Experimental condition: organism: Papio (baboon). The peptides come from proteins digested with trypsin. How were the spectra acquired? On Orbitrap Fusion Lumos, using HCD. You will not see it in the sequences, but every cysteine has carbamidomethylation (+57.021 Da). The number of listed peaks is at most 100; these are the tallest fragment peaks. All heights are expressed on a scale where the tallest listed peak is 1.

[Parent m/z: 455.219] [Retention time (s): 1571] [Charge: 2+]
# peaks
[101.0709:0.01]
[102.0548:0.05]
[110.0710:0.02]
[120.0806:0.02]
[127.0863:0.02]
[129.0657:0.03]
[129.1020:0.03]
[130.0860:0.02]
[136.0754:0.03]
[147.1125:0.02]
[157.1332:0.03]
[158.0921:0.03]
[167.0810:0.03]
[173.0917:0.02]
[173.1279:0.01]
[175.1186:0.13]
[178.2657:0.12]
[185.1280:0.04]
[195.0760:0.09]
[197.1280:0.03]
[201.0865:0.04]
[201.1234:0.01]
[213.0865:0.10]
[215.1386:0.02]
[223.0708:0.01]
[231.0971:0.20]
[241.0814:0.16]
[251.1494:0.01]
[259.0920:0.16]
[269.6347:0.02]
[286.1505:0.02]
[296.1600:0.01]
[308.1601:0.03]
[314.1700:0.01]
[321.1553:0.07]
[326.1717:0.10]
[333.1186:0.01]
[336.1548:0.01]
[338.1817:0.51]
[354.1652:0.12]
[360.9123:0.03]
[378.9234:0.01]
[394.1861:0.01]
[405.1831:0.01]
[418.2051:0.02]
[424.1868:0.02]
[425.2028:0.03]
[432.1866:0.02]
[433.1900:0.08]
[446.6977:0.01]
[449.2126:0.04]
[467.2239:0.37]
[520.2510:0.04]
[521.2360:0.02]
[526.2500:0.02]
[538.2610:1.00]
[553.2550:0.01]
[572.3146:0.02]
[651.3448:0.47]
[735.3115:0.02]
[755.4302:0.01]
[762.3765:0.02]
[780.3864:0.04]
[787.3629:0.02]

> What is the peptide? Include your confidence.
EEIAEYR - firm

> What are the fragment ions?
102.0548,a1
136.0754,imm. Y
157.1332,IA-CO internal
158.0921,y1-NH3
173.0917,AE-CO internal
175.1186,y1
185.1280,IA internal
201.0865,AE internal
231.0971,a2
241.0814,b2-H2O
259.0920,b2
269.6347,y4++
296.1600,EIA-H2O internal
314.1700,EIA internal
321.1553,y2-NH3
338.1817,y2
354.1652,b3-H2O
425.2028,b4-H2O
449.2126,y3-H2O
467.2239,y3
520.2510,y4-H2O
521.2360,y4-NH3
538.2610,y4
651.3448,y5
735.3115,b6
762.3765,y6-H2O
780.3864,y6